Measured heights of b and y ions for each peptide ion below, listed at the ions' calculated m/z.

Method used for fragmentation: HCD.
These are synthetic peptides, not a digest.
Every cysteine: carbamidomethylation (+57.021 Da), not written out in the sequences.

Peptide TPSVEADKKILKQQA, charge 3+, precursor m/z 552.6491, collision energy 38
199.11  694 b2; 218.11  294 y2;
286.14  280 b3; 346.17  272 y3;
385.21  182 b4; 414.77  185 y7++;
474.27  552 y4; 478.82  494 y8++;
514.25  103 b5; 536.33  107 y9++;
571.85  200 y10++; 587.35  560 y5;
591.84  109 b11++; 636.37  460 y11++;
685.90  394 y12++; 700.31  114 b7;
700.44  473 y6; 729.42  1000 y13++;
777.95  255 y14++; 828.53  306 y7;
956.63  141 y8; 1071.65  90 y9;
1142.69  66 y10; 1271.73  50 y11

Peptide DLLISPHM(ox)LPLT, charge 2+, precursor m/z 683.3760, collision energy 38
120.07  89 y1; 229.12  1000 b2;
233.15  26 y2; 330.20  151 y3;
342.20  408 b3; 443.29  37 y4;
455.29  25 b4; 542.32  17 b5;
590.32  11 y5; 727.38  91 y6;
776.43  19 b7; 824.43  66 y7;
911.47  39 y8; 923.47  54 b8;
1024.55  31 y9; 1036.55  53 b9;
1133.60  4 b10; 1137.63  10 y10

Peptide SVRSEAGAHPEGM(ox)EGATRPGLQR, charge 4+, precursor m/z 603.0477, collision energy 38
175.12  126 y1; 187.11  21 b2;
285.67  35 y5++; 303.18  14 y2;
343.21  25 b3; 344.17  7 b7++;
363.72  21 y6++; 379.69  12 b8++;
414.25  9 y7++; 448.22  211 b9++;
449.76  12 y8++; 473.28  15 y4;
478.28  195 y9++; 496.75  9 b10++;
505.58  183 y14+++; 542.80  73 y10++;
551.27  25 y15+++; 559.28  53 b5;
561.27  62 b11++; 570.34  208 y5;
589.78  26 b12++; 616.31  16 y11++;
617.64  20 y18+++; 630.32  22 b6;
644.82  146 y12++; 663.30  28 b13++;
687.34  107 b7; 689.66  11 y20+++;
703.00  11 b21+++; 709.35  127 y13++;
756.33  12 b15++; 757.87  356 y14++;
758.38  1000 b8; 826.40  9 y15++;
895.44  298 b9

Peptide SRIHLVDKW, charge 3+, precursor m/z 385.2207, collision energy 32
205.10  119 y1; 247.65  370 b4++;
274.15  3 y4++; 304.19  203 b5++;
330.69  7 y5++; 333.19  179 y2;
353.72  50 b6++; 357.22  122 b3;
399.22  20 y6++; 411.24  192 b7++;
448.22  151 y3; 455.76  7 y7++;
475.28  53 b8++; 494.28  1000 b4;
547.29  121 y4; 607.37  166 b5;
660.37  26 y5; 706.44  78 b6;
821.46  106 b7

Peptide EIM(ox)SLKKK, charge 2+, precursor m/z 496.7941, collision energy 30
147.11  1000 y1; 243.13  280 b2;
275.21  272 y2; 375.73  625 y6++;
432.27  224 y7++; 603.42  637 y5;
750.45  674 y6; 846.48  412 b7

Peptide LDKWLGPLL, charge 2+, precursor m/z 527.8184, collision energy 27
132.10  442 y1; 229.12  440 b2;
245.19  174 y2; 342.24  301 y3;
357.21  160 b3; 399.26  932 y4;
405.73  708 b7++; 462.27  367 b8++;
512.34  152 y5; 543.29  261 b4;
656.38  957 b5; 698.42  132 y6;
713.40  677 b6; 810.45  301 b7;
826.52  1000 y7; 923.53  677 b8;
941.55  831 y8

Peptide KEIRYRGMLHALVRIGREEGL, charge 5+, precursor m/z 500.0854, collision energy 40
132.10  430 y1; 189.12  132 y2;
258.14  33 b2; 428.90  59 b10+++;
450.59  138 y12+++; 465.26  56 y8++;
514.80  522 y9++; 517.78  139 b8++;
571.34  520 y10++; 574.32  198 b9++;
575.33  72 b14+++; 606.86  1000 y11++;
642.85  95 b10++; 660.33  190 y6;
675.39  223 y12++; 731.93  46 y13++;
773.42  153 y7; 903.52  37 b7

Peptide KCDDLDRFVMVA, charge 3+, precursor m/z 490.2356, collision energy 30
189.12  121 y2; 289.13  15 b2;
320.16  8 y3; 404.16  9 b3;
452.20  30 b7++; 519.19  25 b4;
525.74  125 b8++; 575.27  859 b9++;
632.27  51 b5; 640.79  1000 b10++;
690.33  180 b11++; 747.30  10 b6;
903.40  8 b7; 1050.47  8 b8;
1149.54  28 b9; 1280.58  23 b10